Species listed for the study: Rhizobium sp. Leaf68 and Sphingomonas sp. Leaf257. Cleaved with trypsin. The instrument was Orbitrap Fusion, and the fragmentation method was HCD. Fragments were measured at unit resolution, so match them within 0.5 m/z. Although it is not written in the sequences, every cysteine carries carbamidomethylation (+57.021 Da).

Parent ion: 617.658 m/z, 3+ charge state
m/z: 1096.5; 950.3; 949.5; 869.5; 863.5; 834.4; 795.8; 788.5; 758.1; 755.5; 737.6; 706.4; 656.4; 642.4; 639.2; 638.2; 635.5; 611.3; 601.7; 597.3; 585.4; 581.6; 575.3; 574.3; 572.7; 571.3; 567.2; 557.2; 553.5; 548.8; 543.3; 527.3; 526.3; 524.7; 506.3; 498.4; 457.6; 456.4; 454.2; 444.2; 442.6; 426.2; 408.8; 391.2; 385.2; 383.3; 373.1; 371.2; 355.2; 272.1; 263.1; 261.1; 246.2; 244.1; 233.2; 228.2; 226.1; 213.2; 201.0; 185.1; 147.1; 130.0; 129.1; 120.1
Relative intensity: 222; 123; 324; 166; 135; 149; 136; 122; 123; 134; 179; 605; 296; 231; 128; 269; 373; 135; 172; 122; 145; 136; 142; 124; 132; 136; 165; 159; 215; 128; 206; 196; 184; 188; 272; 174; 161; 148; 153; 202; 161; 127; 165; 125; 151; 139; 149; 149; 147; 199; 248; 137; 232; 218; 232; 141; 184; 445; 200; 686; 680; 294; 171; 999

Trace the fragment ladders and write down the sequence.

Taking the precursor at m/z 617.658 with its charge of 3+, we get a neutral mass of 1849.952 Da.

y ladder, starting at 19.018 for water plus a proton, read from the C-terminus:
y1 147.1: +128.1 = K/Q
y2 246.2: +99.1 = V
y4 506.3: +260.1 = tentatively E + M, or F + L/I, or L/I + M(+15.99), or P + Y, order unknown
y5 635.5: +129.2 = E
y6 706.4: +70.9 = A
y7 834.4: +128.0 = K/Q
y8 949.5: +115.1 = D
y9 1096.5: +147.0 = F
Mass difference, last y ion to MH+: 754.5 = a gap, not read here

Take a proton (1.007) as the start and read the b series from the N-terminus:
b2 213.2: +212.2 = tentatively D + P, or L/I + V, order unknown
b4 385.2: +172.0 = tentatively A + T, or D + G, order unknown
b5 456.4: +71.2 = A
b6 527.3: +70.9 = A
b7 656.4: +129.1 = E
b8 755.5: +99.1 = V

Putting the steps together: <gap 212.2><gap 172.0>AAEVFD(K/Q)AE<gap 260.1>V(K/Q). This is not a full sequence.

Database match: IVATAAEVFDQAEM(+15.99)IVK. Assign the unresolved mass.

IV weighs 212.152, for the gap of 212.2.
AT weighs 172.085, for the gap of 172.0.
M(+15.99)I weighs 260.119, for the gap of 260.1.
Total: 1849.950 Da calculated, 1849.952 Da from the precursor.

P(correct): 0.99
Matched peaks: 120.1: Imm-F; 129.1: y1-H2O; 147.1: y1; 185.1: a2; 213.2: b2; 228.2: y2-H2O; 246.2: y2; 385.2: b4; 456.4: b5; 506.3: y4; 527.3: b6; 548.8: y9++; 635.5: y5; 656.4: b7; 706.4: y6; 755.5: b8; 834.4: y7; 869.5: y16++; 949.5: y8; 950.3: y8 M+1; 1096.5: y9